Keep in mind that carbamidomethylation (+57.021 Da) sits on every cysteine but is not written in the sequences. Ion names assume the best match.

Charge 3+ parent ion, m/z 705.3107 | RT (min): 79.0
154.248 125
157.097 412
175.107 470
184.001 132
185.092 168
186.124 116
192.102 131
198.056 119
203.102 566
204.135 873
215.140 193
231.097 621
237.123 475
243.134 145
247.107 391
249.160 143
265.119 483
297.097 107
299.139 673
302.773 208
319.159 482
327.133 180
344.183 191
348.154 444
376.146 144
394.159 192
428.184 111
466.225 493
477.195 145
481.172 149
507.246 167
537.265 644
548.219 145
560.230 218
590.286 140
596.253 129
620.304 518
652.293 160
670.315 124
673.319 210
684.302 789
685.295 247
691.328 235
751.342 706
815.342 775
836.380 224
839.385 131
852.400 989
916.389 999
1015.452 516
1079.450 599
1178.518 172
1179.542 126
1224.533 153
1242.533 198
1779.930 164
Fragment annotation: 204.14 [y2], 319.16 [y3], 466.23 [y4], 537.27 [y5], 684.30 [y6], 815.34 [y7], 916.39 [y8], 1079.45 [y9], 1242.53 [y10], 203.10 [b2], 596.25 [b5], 186.12 [y2-H2O], 620.30 [y6-CH4SO], 751.34 [y7-CH4SO], 1015.45 [y9-CH4SO], 1178.52 [y10-CH4SO], 185.09 [b2-H2O], 348.15 [b3-H2O], 691.33 [b6-H2O], 175.11 [a2], 215.14 [EL-CO internal], 231.10 [TE internal], 237.12 [TY-CO internal], 243.13 [EL internal], 247.11 [TY-H2O internal], 265.12 [TY internal], 299.14 [YY-CO internal], 327.13 [YY internal], 344.18 [TEL internal], 376.15 [YTE-H2O internal], 394.16 [YTE internal], 481.17 [M[+15.9949]AFD internal], 507.25 [YTEL internal]
Hits:
  TTYTELYYYTMM[+15.9949]AFDGK: 98%
Modified residues: oxidation on M12
Theoretical neutral mass: 2112.9060 Da
Precursor mass error: +2.0 ppm
Cleavages seen: 11 of 16
Measured neutral mass: 2112.910 Da
Order not shown by the fragments: Y3-E5, L6-Y7, G16-K17

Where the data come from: The sample analysed here came from Drosophila melanogaster. Recorded for this sample: material: flight muscle. The proteins had been digested by trypsin. Acquisition details: instrument Q Exactive HF, fragmentation HCD.